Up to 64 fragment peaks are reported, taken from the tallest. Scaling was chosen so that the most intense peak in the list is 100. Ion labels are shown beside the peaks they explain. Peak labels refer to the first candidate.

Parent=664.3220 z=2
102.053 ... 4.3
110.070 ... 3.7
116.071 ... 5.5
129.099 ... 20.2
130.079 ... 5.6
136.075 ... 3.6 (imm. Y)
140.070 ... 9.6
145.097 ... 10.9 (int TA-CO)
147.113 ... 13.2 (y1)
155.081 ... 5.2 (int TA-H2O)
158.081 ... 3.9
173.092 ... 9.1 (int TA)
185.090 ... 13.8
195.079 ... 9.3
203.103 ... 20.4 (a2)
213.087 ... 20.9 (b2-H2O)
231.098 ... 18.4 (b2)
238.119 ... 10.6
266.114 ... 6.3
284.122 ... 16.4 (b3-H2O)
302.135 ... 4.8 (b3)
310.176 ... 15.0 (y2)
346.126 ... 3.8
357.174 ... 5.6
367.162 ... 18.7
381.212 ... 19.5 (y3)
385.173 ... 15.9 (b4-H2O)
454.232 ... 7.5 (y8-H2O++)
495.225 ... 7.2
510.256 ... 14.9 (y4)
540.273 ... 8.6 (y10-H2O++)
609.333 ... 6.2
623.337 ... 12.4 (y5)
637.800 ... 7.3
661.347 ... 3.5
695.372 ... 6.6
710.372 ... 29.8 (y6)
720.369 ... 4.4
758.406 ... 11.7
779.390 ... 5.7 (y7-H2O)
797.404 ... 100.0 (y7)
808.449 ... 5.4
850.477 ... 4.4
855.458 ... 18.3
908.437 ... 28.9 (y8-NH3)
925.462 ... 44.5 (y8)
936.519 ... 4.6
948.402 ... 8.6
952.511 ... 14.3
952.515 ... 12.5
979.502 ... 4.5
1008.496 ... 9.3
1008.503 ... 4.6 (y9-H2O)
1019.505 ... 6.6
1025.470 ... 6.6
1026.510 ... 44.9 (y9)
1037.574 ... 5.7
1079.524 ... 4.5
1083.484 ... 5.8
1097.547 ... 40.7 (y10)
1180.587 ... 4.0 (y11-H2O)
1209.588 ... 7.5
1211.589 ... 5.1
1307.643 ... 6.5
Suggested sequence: ETATQSSLEAYK [99%]
Mods: none
Molecular formula: C56H90N14O23
Calculated monoisotopic mass: 1326.6303 Da
Cleavages seen: 10 of 11
Neutral mass: 1326.629 Da

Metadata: Proteolysis: trypsin.